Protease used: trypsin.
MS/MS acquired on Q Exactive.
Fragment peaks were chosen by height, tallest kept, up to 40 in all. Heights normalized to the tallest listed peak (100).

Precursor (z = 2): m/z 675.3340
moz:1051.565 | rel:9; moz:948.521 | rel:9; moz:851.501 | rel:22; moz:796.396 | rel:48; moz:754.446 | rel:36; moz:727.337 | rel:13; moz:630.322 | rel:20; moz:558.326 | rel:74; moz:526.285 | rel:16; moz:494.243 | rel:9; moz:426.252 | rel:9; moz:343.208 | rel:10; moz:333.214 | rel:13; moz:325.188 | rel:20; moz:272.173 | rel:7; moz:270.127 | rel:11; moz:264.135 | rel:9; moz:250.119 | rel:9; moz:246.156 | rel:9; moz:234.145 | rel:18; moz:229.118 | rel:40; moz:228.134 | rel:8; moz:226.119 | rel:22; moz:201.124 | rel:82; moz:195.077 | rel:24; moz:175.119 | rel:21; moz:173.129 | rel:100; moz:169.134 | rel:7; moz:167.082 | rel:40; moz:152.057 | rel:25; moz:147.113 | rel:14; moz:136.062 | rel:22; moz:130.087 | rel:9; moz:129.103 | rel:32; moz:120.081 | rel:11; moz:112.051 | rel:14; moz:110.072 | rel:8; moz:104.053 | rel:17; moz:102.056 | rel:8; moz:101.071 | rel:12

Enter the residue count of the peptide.
12 residues.

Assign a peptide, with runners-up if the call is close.
- TVMS[Phospho]PPVPQVSK	fairly confident, 90%

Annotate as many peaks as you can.
101.071 immonium Q, 104.053 immonium M, 129.103 y1-H2O, 130.087 y1-NH3, 147.113 y1, 173.129 a2, 201.124 b2, 226.119 int. PQ, 228.134 int. QV, 234.145 y2, 325.188 int. VPQ, 333.214 y3, 426.252 y8²⁺, 526.285 y10-H3PO4²⁺, 558.326 y5, 754.446 y7, 851.501 y8, 1051.565 y10-H3PO4

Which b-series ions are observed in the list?
b2.